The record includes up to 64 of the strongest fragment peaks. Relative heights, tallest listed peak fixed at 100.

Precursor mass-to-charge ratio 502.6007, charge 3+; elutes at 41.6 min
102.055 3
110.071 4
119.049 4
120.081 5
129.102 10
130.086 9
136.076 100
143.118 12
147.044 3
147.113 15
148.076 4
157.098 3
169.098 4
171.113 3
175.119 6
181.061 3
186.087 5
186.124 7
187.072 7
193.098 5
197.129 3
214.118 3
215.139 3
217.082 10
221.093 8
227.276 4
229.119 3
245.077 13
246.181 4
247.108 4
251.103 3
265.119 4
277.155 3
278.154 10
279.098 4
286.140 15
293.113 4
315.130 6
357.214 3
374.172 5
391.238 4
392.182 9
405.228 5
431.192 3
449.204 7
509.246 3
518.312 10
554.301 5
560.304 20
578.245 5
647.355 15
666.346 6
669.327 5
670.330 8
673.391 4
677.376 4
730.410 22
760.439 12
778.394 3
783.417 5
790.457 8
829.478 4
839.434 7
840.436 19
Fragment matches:
ion	m/z
y1	147.113
y2	246.181
y5	560.304
y6	673.391
y7	730.410
y8	829.478
y12+++	405.228
b2	293.113
b3	392.182
b4	449.204
b5	578.245
y1-H2O	129.102
y1-NH3	130.086
y3-H2O	357.214
b3-H2O	374.172
b4-H2O	431.192
a1	102.055
a2	265.119
GI-CO internal	143.118
VG internal	157.098
GI internal	171.113
GQ internal	186.087
GE internal	187.072
EV internal	229.119
VGE internal	286.140
GQE internal	315.130
imm. Y	136.076
Best candidate: EYVGEVVGIGQEVK [near certain]
Molecular formula: C67H108N16O23; Monoisotopic mass: 1504.7773 Da; Intensity explained: 56%; Bonds covered: 10 of 13; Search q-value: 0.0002; Neutral mass: 1504.780 Da; Order not fixed by the main ion series: E1-Y2, G10-E12

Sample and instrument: Proteolytic enzyme: trypsin. The spectra were recorded with HCD fragmentation.